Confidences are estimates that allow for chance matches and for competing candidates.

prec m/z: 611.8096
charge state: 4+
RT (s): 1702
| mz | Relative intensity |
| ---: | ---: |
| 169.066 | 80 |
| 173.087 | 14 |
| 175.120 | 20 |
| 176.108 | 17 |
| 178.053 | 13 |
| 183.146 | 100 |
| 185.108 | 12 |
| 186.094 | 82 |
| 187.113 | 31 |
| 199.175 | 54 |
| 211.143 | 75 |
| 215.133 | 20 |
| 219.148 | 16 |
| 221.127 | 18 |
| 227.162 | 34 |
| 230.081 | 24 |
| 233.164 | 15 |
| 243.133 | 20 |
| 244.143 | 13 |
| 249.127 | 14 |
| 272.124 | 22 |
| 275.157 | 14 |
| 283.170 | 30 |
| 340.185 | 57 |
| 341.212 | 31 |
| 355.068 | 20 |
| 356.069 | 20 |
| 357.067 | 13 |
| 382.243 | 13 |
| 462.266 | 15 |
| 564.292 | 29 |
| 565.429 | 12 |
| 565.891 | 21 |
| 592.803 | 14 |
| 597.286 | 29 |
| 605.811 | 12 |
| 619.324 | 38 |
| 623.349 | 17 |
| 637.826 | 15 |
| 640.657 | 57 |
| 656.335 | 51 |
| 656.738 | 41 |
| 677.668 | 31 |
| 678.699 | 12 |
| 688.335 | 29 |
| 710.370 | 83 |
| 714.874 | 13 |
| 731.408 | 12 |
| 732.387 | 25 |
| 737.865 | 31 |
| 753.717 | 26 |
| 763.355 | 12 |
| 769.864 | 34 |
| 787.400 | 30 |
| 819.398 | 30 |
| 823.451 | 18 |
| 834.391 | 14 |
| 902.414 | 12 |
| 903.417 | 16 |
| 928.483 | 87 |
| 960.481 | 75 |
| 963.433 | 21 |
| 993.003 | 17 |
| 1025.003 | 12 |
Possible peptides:
  GQPLEPK[+57.0215]VYTM[+15.9949]GPPREELSSR	30%
  GQPLE[+57.0215]PKVYTM[+15.9949]GPPREELSSR	5%
  something unlisted	65%
The doubt is over which residue is modified.
Neutral mass: 2443.209 Da
Annotated peaks for the first candidate: y1 (175.120); y4 (462.266); y10 2+ (564.292); y12 2+ (688.335); y13 2+ (769.864); y14 2+ (819.398); y16 2+ (960.481); y16 3+ (640.657); y17 2+ (1025.003); y19 3+ (753.717); y2-H2O (244.143); y12-CH4SO 2+ (656.335); y13-CH4SO 2+ (737.865); y14-CH4SO 2+ (787.400); y16-CH4SO 2+ (928.483); y17-CH4SO 2+ (993.003)

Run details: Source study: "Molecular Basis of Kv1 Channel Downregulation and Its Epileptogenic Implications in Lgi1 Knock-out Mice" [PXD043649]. The specimen is from Mus musculus. Sample conditions: extract: anti-Kv1.2 immunoprecipitate (CHAPS-solubilised). Protein cleavage by trypsin. Measured on Q Exactive.